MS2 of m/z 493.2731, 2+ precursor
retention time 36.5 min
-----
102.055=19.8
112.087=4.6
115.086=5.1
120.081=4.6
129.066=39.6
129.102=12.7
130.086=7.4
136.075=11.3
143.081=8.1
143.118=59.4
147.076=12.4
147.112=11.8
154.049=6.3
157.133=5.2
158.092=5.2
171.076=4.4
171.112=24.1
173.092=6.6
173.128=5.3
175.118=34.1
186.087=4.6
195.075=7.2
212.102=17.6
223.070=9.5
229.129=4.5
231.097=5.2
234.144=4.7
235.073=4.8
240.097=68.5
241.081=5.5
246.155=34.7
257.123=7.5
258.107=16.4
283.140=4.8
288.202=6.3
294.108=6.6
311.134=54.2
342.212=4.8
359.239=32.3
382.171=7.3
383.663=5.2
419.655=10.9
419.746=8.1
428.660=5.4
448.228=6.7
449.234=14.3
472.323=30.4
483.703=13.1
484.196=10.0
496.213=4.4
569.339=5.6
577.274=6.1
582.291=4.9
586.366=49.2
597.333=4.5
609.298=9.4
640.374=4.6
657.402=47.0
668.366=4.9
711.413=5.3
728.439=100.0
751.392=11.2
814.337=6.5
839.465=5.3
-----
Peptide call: EQAANLIAR, 99%
PTMs: none
Theoretical neutral mass: 984.5352 Da
Bond coverage: 7 of 8
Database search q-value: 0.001
From protein: Uncharacterized protein (AXG93_4751s1330, A0A176VHF4)
Location: 158-166
Organism: Marchantia polymorpha
Measured neutral mass: 984.532 Da
Peak identities:
-----
102.055=19.8 <a1>
112.087=4.6 <Imm-R-17>
115.086=5.1 <internal AA-28>
120.081=4.6 <unassigned>
129.066=39.6 <unassigned>
129.102=12.7 <unassigned>
130.086=7.4 <unassigned>
136.075=11.3 <unassigned>
143.081=8.1 <internal AA>
143.118=59.4 <unassigned>
147.076=12.4 <unassigned>
147.112=11.8 <unassigned>
154.049=6.3 <unassigned>
157.133=5.2 <unassigned>
158.092=5.2 <y1-17>
171.076=4.4 <unassigned>
171.112=24.1 <unassigned>
173.092=6.6 <unassigned>
173.128=5.3 <unassigned>
175.118=34.1 <y1>
186.087=4.6 <internal AN>
195.075=7.2 <unassigned>
212.102=17.6 <unassigned>
223.070=9.5 <unassigned>
229.129=4.5 <y2-17>
231.097=5.2 <unassigned>
234.144=4.7 <unassigned>
235.073=4.8 <unassigned>
240.097=68.5 <b2-18>
241.081=5.5 <b2-17>
246.155=34.7 <y2>
257.123=7.5 <internal AAN>
258.107=16.4 <b2>
283.140=4.8 <unassigned>
288.202=6.3 <unassigned>
294.108=6.6 <unassigned>
311.134=54.2 <b3-18>
342.212=4.8 <y3-17>
359.239=32.3 <y3>
382.171=7.3 <b4-18>
383.663=5.2 <unassigned>
419.655=10.9 <unassigned>
419.746=8.1 <unassigned>
428.660=5.4 <unassigned>
448.228=6.7 <unassigned>
449.234=14.3 <unassigned>
472.323=30.4 <y4>
483.703=13.1 <unassigned>
484.196=10.0 <unassigned>
496.213=4.4 <b5-18>
569.339=5.6 <y5-17>
577.274=6.1 <unassigned>
582.291=4.9 <unassigned>
586.366=49.2 <y5>
597.333=4.5 <unassigned>
609.298=9.4 <b6-18>
640.374=4.6 <y6-17>
657.402=47.0 <y6>
668.366=4.9 <unassigned>
711.413=5.3 <y7-17>
728.439=100.0 <y7>
751.392=11.2 <unassigned>
814.337=6.5 <unassigned>
839.465=5.3 <y8-17>
-----

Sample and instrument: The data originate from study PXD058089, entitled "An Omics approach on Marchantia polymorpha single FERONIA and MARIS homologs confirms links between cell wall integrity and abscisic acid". The sample analysed here came from Marchantia polymorpha. Conditions of this sample: run type: fraction series; material: thallus with rhizoids; pooled conditions: Tak-1, Tak-2, Mpfer-1, Mpmri-1; extract: strong cation exchange fractionation; fraction: SCX fraction 5. For digestion, trypsin was used. Instrument: Q Exactive Plus; fragmentation: HCD.